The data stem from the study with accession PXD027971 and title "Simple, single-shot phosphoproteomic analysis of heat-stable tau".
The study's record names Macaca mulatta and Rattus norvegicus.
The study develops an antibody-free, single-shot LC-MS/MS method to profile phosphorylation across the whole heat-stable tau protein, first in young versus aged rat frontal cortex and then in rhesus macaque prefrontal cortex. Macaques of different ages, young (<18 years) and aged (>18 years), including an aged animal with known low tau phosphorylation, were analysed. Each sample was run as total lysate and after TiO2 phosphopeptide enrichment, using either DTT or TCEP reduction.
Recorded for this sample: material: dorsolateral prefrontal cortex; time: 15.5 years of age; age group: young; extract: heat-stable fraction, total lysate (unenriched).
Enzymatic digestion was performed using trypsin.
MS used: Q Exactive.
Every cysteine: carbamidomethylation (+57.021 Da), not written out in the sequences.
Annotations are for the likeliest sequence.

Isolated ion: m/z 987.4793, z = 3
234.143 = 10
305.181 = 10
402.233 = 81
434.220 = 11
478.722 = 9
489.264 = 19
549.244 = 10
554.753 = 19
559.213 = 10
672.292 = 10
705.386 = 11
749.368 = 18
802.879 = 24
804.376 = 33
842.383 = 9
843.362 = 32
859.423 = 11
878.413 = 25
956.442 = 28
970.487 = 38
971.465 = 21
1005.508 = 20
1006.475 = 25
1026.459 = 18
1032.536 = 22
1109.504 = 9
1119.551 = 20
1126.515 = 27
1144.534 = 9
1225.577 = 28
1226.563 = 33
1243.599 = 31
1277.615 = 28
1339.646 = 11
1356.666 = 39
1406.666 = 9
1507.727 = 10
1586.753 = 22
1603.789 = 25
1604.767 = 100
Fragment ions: y2+ +SK (234.143); y3+ +A (305.181); y4+ +E (434.220); y5+ +N[+0.9840] (549.244); y7+ +TV (749.368); y8+ +E (878.413); y9+ +Q (1006.475); y10+ +L (1119.551); y12+ +GT (1277.615); y13+ +E (1406.666); y14+ +T (1507.727); y15+ +P (1604.767); y15++ (802.879); y16++ +L (859.423); b4+ (559.213); b5+ +L (672.292); b7+ +GN (843.362); b8+ +L (956.442); b8++ (478.722); b10+ +ST (1144.534); b11+ +V (1243.599); b12+ +L (1356.666); y15-H2O+ (1586.753); b9-NH3+ (1026.459); b10-H2O+ (1126.515); b11-H2O+ (1225.577); b11-NH3+ (1226.563); b12-NH3+ (1339.646)
Peptide call: EHEYLGNLSTVLPTEGTLQETVN[+0.9840]EASK
Posterior probability: 0.98
Other contenders: none close
Monoisotopic mass: 2959.4298 Da
Bonds covered: 18 of 26
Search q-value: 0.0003
Neutral mass: 2959.416 Da
Residues the ladder does not order: E1-Y4, G6-N7, S9-T10, G16-T17, T21-V22, S26-K27